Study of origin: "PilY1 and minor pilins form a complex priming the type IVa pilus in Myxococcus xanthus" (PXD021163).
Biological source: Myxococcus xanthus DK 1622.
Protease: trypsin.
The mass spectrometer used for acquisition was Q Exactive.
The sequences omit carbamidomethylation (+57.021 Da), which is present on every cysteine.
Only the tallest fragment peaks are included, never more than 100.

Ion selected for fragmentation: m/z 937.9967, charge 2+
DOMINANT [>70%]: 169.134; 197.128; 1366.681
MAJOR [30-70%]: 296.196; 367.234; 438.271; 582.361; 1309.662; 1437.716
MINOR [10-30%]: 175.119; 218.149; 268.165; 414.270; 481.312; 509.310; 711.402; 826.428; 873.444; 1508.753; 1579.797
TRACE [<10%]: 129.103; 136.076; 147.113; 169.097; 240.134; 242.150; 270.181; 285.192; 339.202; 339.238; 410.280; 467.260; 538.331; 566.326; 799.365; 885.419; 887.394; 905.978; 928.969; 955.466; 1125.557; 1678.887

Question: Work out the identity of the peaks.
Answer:
147.113	y1 +K
218.149	y2 +A
414.270	y4 +PV
582.361	y6 +PA
711.402	y7 +E
826.428	y8 +D
955.466	y9 +E
1309.662	y13
1366.681	y14 +G
1437.716	y15 +A
1508.753	y16 +A
1579.797	y17 +A
197.128	b2 +PV
296.196	b3 +V
367.234	b4 +A
438.271	b5 +A
509.310	b6 +A
566.326	b7 +G
129.103	y1-H2O
169.134	a2
339.238	a4
481.312	a6
538.331	a7
169.097	PA internal
242.150	VAA internal
268.165	APV internal
270.181	VVA internal
339.202	APVA internal

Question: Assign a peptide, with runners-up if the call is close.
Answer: PVVAAAGPSGLEDEPAPVAK (confidence 99%)